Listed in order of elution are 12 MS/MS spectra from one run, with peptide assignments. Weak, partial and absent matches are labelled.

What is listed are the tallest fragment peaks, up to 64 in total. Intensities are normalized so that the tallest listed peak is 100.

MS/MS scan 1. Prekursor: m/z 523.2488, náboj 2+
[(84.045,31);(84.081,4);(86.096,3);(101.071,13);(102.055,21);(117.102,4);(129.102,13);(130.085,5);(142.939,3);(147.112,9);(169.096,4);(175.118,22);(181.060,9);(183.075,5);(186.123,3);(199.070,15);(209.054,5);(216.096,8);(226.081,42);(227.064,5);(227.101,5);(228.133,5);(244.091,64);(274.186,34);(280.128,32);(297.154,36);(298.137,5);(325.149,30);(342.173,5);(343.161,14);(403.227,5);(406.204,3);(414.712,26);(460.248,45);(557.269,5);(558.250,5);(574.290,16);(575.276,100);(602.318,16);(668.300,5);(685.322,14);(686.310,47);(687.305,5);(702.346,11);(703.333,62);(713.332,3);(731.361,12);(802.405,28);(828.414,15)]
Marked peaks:
immonium E-H2O: 84.045
immonium Q: 101.071
a1: 102.055
y1: 175.118
a2: 216.096
b2-H2O: 226.081
b2-NH3: 227.064
VQ internal: 228.133
b2: 244.091
y2: 274.186
b3-H2O: 325.149
NVQ internal: 342.173
b3: 343.161
y3: 403.227
y4: 460.248
y5-H2O: 557.269
y5-NH3: 558.250
y5: 575.276
y6-H2O: 685.322
y6-NH3: 686.310
y6: 703.333
y7: 802.405
Best match: ENVQN(+0.98)GEVR
Posterior probability: 99%
Alternatives: -

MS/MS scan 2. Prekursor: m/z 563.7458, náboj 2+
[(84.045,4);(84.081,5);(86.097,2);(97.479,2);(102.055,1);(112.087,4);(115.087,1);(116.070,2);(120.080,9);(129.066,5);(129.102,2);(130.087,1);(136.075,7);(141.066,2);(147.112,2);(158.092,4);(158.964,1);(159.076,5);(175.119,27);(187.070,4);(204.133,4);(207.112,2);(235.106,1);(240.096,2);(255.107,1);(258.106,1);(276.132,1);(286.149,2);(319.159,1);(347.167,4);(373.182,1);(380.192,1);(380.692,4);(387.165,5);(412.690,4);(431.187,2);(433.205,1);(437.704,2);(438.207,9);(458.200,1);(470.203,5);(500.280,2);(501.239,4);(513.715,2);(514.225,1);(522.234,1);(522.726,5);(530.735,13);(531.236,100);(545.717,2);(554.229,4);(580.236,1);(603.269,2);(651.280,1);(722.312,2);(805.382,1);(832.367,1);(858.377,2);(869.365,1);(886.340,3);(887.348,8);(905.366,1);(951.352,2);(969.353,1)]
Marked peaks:
immonium E-H2O: 84.045
immonium K-NH3: 84.081
a1: 102.055
immonium F: 120.080
y1-H2O: 129.102
y1-NH3: 130.087
y1: 147.112
y2: 204.133
b2-H2O: 240.096
b2: 258.106
y3: 319.159
b3-H2O: 387.165
y4: 433.205
b4-H2O: 458.200
y5: 580.236
y6: 651.280
y7: 722.312
y8-CH4SO: 805.382
Best match: EQFAAM(+15.99)NN(+0.98)GK
Posterior probability: 85%
Alternatives: -

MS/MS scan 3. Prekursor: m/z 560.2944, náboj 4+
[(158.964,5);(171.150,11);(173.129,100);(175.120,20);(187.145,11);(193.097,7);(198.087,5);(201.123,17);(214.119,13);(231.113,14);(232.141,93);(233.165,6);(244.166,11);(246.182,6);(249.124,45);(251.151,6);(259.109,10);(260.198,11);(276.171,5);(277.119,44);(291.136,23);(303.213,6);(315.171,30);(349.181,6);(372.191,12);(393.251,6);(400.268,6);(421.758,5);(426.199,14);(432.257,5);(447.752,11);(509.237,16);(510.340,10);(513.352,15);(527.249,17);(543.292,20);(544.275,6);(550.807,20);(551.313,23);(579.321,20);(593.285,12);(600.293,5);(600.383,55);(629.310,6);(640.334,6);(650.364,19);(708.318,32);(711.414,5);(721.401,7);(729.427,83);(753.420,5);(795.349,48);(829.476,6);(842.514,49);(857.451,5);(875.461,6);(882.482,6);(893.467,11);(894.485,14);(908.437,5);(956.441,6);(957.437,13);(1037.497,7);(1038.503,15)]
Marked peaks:
b10-NH3++: 543.292
y6: 593.285
b5: 600.383
y7: 708.318
y8: 795.349
y9: 908.437
Best match: KVFKPSQGMVVEISN(+0.98)GNTSSK
Posterior probability: 65%
Alternatives: -

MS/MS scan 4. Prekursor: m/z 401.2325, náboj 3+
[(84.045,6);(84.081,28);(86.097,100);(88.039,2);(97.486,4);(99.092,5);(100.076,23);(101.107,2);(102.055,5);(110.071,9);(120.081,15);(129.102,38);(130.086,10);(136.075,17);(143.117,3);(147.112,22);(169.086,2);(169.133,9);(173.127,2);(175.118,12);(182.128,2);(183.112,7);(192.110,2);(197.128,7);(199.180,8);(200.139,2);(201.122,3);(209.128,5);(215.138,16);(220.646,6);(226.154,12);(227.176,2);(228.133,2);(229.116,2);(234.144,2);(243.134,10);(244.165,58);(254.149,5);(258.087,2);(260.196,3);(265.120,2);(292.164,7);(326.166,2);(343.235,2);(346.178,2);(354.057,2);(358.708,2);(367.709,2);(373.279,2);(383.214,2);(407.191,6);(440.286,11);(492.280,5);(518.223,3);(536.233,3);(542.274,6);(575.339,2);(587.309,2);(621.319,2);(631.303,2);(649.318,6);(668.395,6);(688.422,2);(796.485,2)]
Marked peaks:
immonium E-H2O: 84.045
immonium K-NH3: 84.081
immonium L/I: 86.097
immonium D: 88.039
immonium K: 101.107
immonium E: 102.055
y1-H2O: 129.102
y1-NH3: 130.086
immonium Y: 136.075
y1: 147.112
PV-CO internal: 169.133
PV internal: 197.128
DI-CO internal: 201.122
a2: 215.138
y4++: 220.646
y2-H2O: 226.154
DI internal: 229.116
b2: 243.134
y2: 244.165
YK internal: 292.164
y3: 343.235
YKD internal: 407.191
y4: 440.286
EYKD internal: 536.233
a5: 621.319
b5-H2O: 631.303
b5: 649.318
y6: 668.395
y7: 796.485
Best match: LEYKDIPVPK
Posterior probability: 99%
Alternatives: -

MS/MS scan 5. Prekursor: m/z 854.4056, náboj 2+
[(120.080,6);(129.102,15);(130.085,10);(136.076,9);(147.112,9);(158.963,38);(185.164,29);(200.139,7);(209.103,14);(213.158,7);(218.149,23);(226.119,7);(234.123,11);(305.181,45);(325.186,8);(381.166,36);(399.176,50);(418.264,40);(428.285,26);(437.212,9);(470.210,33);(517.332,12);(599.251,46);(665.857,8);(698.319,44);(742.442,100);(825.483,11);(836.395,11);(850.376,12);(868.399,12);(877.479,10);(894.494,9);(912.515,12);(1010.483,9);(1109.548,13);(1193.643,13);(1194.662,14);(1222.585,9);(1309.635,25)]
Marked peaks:
immonium F: 120.080
y1-H2O: 129.102
y1-NH3: 130.085
y1: 147.112
VL-CO internal: 185.164
y2-H2O: 200.139
HA internal: 209.103
VL internal: 213.158
y2: 218.149
PQ internal: 226.119
a2: 234.123
y3: 305.181
PQV internal: 325.186
b3-H2O: 381.166
b3: 399.176
y4: 418.264
HAEV internal: 437.212
b4: 470.210
y5: 517.332
b5: 599.251
b6: 698.319
y7: 742.442
y8-H3PO4: 825.483
b8-H3PO4: 868.399
y9-H3PO4: 912.515
y9: 1010.483
y10: 1109.548
y12: 1309.635
Best match: NFHAEVST(+79.97)PQVLSAK
Posterior probability: 70%
Alternatives: NFHAEVS(+79.97)TPQVLSAK (25%)
Positional isomers that this scan does not fully resolve.

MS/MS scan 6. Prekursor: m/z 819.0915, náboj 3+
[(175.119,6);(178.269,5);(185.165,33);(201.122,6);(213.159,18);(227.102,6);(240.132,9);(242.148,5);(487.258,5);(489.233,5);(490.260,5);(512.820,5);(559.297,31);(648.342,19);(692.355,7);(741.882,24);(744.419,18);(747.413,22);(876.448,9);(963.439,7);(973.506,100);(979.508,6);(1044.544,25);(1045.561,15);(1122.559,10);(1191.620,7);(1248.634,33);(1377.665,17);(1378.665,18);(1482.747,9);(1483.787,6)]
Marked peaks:
y1: 175.119
a2: 185.165
VT internal: 201.122
b2: 213.159
PE internal: 227.102
y8++: 487.258
b8++: 490.260
y4-H2O: 559.297
y5: 648.342
b13++: 741.882
y6: 747.413
y7: 876.448
y8: 973.506
b8: 979.508
y9: 1044.544
y10: 1191.620
y11: 1248.634
y12: 1377.665
y12 isotope: 1378.665
b13: 1482.747
Best match: VLEKEKDHVEGFAPEVAW(+15.99)VTR
Posterior probability: 70%
Alternatives: -

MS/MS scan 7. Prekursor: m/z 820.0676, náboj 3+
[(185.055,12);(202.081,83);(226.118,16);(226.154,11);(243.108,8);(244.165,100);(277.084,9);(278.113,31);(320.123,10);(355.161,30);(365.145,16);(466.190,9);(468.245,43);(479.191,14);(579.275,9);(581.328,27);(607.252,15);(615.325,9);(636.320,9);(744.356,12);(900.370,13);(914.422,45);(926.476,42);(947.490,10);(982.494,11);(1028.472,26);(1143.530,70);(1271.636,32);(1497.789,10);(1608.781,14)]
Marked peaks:
b2-NH3: 185.055
b2: 202.081
QP internal: 226.118
y2-H2O: 226.154
NQ internal: 243.108
y2: 244.165
NY internal: 278.113
PQE internal: 355.161
b3: 365.145
PQEL internal: 468.245
b4: 479.191
PQELI internal: 581.328
b5: 607.252
y5: 615.325
y10++: 636.320
y7-H2O: 914.422
y15++: 926.476
y8-H2O: 1028.472
y9: 1143.530
y10: 1271.636
y12: 1497.789
Best match: SNYNQPQELIKPNW(+15.99)DEELPK
Posterior probability: 40%
Alternatives: -

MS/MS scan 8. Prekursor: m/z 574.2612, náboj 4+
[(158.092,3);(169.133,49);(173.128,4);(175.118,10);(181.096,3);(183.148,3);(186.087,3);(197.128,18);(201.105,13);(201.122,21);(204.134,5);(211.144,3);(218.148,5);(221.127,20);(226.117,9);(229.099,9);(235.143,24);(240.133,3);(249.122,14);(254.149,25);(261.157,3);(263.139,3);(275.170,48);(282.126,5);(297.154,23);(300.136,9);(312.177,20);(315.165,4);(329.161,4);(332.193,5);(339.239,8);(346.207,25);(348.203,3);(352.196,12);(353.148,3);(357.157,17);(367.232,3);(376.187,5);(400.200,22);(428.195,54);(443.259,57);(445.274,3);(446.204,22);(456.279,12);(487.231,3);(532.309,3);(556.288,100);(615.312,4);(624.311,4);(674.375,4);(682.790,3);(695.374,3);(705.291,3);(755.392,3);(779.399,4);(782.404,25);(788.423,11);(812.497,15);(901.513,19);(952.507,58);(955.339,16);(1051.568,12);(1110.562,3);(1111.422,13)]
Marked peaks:
y1-NH3: 158.092
y1: 175.118
a2: 201.122
y2: 312.177
y5++: 353.148
b4: 456.279
y12++: 682.790
y5: 705.291
b7: 755.392
y7: 955.339
y9: 1111.422
Best match: DLKVPSDSSGPVGVC(+45.99)TYDDHR via the M+1 peak
Posterior probability: 90%
Alternatives: -

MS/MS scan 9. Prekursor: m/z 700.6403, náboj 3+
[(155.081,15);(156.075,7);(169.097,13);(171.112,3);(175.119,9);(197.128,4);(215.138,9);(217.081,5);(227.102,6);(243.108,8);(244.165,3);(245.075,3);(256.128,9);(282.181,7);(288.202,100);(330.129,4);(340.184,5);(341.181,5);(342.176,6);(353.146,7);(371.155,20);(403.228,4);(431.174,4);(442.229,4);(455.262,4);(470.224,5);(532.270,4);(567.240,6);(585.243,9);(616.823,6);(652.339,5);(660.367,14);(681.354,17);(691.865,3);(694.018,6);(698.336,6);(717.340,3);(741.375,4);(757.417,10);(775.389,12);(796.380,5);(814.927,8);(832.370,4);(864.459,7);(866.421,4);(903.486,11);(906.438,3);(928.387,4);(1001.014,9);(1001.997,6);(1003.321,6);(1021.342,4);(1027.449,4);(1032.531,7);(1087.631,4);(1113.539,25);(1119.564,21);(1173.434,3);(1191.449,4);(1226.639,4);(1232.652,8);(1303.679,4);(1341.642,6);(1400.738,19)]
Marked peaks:
y1: 156.075
a2: 215.138
y2: 243.108
y6++: 341.181
y3: 342.176
y4: 455.262
y6: 681.354
y7: 796.380
b8-H2O: 1003.321
b8: 1021.342
b10-H2O: 1173.434
b10: 1191.449
Best match: EIEEHC(+45.99)SM(+15.99)LGLDPEIVSH
Posterior probability: 90%
Alternatives: -

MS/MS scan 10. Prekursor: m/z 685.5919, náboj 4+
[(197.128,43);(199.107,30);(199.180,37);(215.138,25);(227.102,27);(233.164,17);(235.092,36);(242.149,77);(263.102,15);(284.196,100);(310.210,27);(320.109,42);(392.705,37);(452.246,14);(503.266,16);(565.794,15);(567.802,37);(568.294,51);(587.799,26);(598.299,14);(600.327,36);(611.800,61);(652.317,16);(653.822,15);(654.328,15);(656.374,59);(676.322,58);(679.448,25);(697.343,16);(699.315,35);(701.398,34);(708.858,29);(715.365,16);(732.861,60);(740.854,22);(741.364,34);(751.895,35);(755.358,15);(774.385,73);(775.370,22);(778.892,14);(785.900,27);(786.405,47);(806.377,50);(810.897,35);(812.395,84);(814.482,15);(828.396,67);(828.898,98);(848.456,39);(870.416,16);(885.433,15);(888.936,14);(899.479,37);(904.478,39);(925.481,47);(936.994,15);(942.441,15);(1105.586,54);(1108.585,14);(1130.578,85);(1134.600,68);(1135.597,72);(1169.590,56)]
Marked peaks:
b3: 242.149
y7++: 452.246
y9++: 568.294
y10++: 611.800
y11++: 676.322
b7: 679.448
y12++: 732.861
y13-CH4SO++: 774.385
y13++: 806.377
y14++: 870.416
b9: 899.479
Best match: LAGKPVIC(+45.99)ATQM(+15.99)LESMTYNPRPTR
Posterior probability: 90%
Alternatives: -

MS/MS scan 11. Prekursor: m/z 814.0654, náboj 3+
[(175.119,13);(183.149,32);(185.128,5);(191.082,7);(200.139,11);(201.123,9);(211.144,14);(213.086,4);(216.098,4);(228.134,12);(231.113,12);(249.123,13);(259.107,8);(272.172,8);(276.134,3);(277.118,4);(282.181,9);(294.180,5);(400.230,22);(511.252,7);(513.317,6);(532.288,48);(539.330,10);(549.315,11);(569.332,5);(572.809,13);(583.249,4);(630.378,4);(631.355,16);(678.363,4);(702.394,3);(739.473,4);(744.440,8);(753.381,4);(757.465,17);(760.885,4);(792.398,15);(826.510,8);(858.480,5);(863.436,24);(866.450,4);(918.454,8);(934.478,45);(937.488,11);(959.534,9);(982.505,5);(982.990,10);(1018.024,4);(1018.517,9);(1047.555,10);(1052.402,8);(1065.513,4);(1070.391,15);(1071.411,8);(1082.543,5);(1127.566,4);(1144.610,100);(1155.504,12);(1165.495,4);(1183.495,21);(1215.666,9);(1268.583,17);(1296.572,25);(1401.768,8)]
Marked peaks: -
Best match: unidentified

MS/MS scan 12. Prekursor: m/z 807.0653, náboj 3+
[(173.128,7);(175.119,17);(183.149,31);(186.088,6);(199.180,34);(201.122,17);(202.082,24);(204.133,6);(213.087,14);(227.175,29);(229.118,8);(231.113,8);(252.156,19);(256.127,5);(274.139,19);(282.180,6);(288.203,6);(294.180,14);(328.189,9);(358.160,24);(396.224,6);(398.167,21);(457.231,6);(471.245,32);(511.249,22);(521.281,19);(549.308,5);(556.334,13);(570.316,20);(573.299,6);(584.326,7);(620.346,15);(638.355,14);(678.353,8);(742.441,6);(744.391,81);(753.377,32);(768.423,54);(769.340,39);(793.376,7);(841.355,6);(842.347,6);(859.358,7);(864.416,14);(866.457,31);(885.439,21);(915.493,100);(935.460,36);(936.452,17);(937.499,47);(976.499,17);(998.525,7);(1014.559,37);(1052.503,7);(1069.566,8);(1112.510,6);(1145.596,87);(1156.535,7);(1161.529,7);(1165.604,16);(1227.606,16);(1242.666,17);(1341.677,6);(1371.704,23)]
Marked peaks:
y1: 175.119
y2: 288.203
y4: 549.308
y10++: 573.299
y5: 678.353
y6: 793.376
y7: 864.416
y8: 935.460
y19-H2O++: 998.525
y10: 1145.596
b11: 1161.529
Best match: EFEAGSQNANLLPIAAN(+0.98)EFNLR
Posterior probability: 90%
Alternatives: -

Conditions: Sample organism: Saccharomyces cerevisiae. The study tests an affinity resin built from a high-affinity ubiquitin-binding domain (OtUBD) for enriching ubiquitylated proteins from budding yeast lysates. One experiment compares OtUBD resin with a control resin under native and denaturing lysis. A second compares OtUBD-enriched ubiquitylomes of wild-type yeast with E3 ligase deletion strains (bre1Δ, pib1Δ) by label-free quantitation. Sample details: material: whole cell lysate, affinity pulldown eluate; medium: YPD; time: mid-exponential phase. The proteins had been digested by trypsin. MS/MS acquired on Q Exactive.